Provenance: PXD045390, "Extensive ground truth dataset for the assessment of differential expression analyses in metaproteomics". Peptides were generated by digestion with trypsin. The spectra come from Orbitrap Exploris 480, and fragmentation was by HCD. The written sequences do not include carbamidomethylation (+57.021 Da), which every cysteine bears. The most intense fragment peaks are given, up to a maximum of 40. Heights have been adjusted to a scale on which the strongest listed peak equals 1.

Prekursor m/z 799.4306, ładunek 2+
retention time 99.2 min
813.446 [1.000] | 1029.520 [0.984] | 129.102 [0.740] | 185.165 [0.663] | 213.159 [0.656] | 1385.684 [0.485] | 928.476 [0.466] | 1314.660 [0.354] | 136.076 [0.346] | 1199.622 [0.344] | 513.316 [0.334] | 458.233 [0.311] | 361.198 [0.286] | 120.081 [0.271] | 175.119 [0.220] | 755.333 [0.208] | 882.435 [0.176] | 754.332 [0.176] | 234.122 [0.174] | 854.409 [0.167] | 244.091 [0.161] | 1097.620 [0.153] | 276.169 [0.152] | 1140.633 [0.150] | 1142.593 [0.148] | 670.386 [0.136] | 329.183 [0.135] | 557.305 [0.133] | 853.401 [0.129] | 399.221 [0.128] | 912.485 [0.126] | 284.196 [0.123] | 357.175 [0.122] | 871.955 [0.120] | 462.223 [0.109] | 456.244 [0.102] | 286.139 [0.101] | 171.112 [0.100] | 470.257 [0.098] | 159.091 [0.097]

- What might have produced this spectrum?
  LVADGLTDPVELEAR
Certainty: very likely

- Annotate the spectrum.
  171.112  internal VA
175.119  y1
185.165  a2
213.159  b2
244.091  internal ADG
284.196  b3
286.139  internal VAD
357.175  internal ADGL
399.221  b4
456.244  b5
670.386  b7
813.446  y7
928.476  y8
1029.520  y9
1142.593  y10
1199.622  y11
1314.660  y12
1385.684  y13

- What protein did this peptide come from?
  Pantothenate synthetase (panC, Q1M4A1, Rhizobium johnstonii), residues 212 to 226.

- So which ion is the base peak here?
  The ion y7 accounts for m/z 813.446: the last 7 residues (PVELEAR), charge 1+.

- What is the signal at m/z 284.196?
  At m/z 284.196: b3, corresponding to the first 3 residues (LVA), charge 1+.

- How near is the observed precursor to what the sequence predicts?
  The m/z should be 799.4252 in theory, so the error is +6.7 ppm.